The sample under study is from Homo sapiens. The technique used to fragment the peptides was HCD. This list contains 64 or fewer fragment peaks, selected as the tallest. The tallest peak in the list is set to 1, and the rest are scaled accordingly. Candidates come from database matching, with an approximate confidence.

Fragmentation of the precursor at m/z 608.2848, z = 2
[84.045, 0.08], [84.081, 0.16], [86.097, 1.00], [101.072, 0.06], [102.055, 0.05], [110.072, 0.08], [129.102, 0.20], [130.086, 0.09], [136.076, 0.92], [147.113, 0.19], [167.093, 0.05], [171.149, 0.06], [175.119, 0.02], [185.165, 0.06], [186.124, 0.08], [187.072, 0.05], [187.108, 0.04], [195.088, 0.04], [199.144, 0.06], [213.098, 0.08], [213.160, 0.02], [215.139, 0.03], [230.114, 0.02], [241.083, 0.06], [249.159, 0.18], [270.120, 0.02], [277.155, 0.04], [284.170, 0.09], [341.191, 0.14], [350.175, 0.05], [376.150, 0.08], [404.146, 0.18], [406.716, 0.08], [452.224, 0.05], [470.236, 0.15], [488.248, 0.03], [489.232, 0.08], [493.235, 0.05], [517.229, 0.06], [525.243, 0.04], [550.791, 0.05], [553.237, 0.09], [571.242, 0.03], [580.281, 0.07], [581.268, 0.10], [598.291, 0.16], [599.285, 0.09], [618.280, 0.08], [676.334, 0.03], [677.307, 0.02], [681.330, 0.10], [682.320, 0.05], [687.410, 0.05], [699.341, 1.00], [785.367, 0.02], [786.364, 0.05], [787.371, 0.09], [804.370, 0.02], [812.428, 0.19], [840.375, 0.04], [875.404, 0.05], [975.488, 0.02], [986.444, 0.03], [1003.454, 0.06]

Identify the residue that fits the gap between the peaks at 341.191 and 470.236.
They sit 129.045 apart, and that matches glutamate (E) (residue mass 129.043).

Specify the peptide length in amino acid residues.
It has 10 residues.

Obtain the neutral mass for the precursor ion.
A neutral mass of 1214.555 Da follows from (m/z − 1.00728) × 2.

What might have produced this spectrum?
[-17.0265]-QEYITQEGHK
How sure: 0.99

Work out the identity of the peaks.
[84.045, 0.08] a1, [84.081, 0.16] immonium K-NH3, [86.097, 1.00] immonium L/I, [101.072, 0.06] immonium Q, [102.055, 0.05] immonium E, [110.072, 0.08] immonium H, [129.102, 0.20] y1-H2O, [130.086, 0.09] y1-NH3, [136.076, 0.92] immonium Y, [147.113, 0.19] y1, [167.093, 0.05] internal-GH-CO, [171.149, 0.06] n/a, [175.119, 0.02] n/a, [185.165, 0.06] n/a, [186.124, 0.08] n/a, [187.072, 0.05] internal-EG, [187.108, 0.04] n/a, [195.088, 0.04] internal-GH, [199.144, 0.06] n/a, [213.098, 0.08] n/a, [213.160, 0.02] n/a, [215.139, 0.03] internal-IT, [230.114, 0.02] internal-TQ, [241.083, 0.06] b2, [249.159, 0.18] internal-YI-CO, [270.120, 0.02] n/a, [277.155, 0.04] internal-YI, [284.170, 0.09] y2, [341.191, 0.14] y3, [350.175, 0.05] y6 2+, [376.150, 0.08] a3, [404.146, 0.18] b3, [406.716, 0.08] y7 2+, [452.224, 0.05] y4-H2O, [470.236, 0.15] y4, [488.248, 0.03] y8 2+, [489.232, 0.08] a4, [493.235, 0.05] n/a, [517.229, 0.06] b4, [525.243, 0.04] n/a, [550.791, 0.05] n/a, [553.237, 0.09] n/a, [571.242, 0.03] n/a, [580.281, 0.07] y5-H2O, [581.268, 0.10] y5-NH3, [598.291, 0.16] y5, [599.285, 0.09] p-H2O 2+, [618.280, 0.08] b5, [676.334, 0.03] n/a, [677.307, 0.02] n/a, [681.330, 0.10] y6-H2O, [682.320, 0.05] y6-NH3, [687.410, 0.05] n/a, [699.341, 1.00] y6, [785.367, 0.02] n/a, [786.364, 0.05] n/a, [787.371, 0.09] n/a, [804.370, 0.02] n/a, [812.428, 0.19] y7, [840.375, 0.04] n/a, [875.404, 0.05] n/a, [975.488, 0.02] y8, [986.444, 0.03] n/a, [1003.454, 0.06] n/a

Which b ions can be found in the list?
b2, b3, b4 and b5.

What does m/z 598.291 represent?
The peak at m/z 598.291 is y5: the last 5 residues (QEGHK), charge 1+.

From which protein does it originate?
AP-1 complex subunit mu-1 (AP1M1, Q9BXS5), residues 132 to 141.